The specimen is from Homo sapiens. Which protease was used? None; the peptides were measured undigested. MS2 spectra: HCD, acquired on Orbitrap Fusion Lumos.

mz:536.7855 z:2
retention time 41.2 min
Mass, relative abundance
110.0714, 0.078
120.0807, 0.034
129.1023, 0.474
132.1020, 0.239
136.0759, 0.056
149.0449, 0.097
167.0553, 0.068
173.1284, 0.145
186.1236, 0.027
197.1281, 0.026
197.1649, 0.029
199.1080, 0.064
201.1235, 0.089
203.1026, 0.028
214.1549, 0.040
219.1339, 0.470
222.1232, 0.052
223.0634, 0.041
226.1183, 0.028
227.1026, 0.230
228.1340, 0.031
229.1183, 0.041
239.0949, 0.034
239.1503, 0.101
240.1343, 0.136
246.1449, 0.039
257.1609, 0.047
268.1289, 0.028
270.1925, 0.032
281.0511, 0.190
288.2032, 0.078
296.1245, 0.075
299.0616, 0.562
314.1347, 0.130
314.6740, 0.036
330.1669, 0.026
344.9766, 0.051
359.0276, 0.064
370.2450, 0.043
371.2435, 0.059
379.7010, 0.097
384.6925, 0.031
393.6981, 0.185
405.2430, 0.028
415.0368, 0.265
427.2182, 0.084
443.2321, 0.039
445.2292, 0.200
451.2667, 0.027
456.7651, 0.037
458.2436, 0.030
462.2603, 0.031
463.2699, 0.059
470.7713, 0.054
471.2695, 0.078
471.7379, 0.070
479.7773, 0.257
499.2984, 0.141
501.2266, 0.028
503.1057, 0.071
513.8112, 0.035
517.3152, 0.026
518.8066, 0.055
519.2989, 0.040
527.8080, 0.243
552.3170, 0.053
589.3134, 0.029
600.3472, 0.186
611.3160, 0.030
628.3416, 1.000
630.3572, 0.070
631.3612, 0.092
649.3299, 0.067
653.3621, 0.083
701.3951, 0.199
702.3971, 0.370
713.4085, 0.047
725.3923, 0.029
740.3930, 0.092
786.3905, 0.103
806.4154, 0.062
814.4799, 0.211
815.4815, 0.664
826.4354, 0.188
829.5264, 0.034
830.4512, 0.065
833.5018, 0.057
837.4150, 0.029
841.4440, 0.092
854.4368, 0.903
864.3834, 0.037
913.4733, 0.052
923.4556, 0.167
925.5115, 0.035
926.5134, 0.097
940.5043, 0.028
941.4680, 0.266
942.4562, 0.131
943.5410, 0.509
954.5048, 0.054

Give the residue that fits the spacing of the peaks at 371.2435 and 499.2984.
The distance between the peaks is 128.0549, which fits the residue mass of glutamine (Q), 128.0586.

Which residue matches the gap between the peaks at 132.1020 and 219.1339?
The gap amounts to 87.0319; the matching residue is serine (S) at residue mass 87.0320.

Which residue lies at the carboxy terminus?
That is leucine or isoleucine (L/I).

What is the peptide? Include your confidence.
RLTQEPESI (0.99)

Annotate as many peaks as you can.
[(132.1020, "y1+"), (219.1339, "y2+"), (445.2292, "y4+"), (270.1925, "b2+"), (371.2435, "b3+"), (499.2984, "b4+"), (628.3416, "b5+"), (314.6740, "b5++"), (725.3923, "b6+"), (854.4368, "b7+"), (941.4680, "b8+"), (201.1235, "y2-H2O+"), (330.1669, "y3-H2O+"), (427.2182, "y4-H2O+"), (611.3160, "b5-NH3+"), (837.4150, "b7-NH3+"), (923.4556, "b8-H2O+"), (600.3472, "a5+"), (913.4733, "a8+"), (296.1245, "internal-PES-H2O"), (314.1347, "internal-PES")]
Another precursor seems to contribute: KQIANIDRI, charge 2, m/z 535.82; its peaks: b2+ 257.1609, y2+ 288.2032, b3+ 370.2450, y5+ 630.3572, y6+ 701.3951, y7+ 814.4799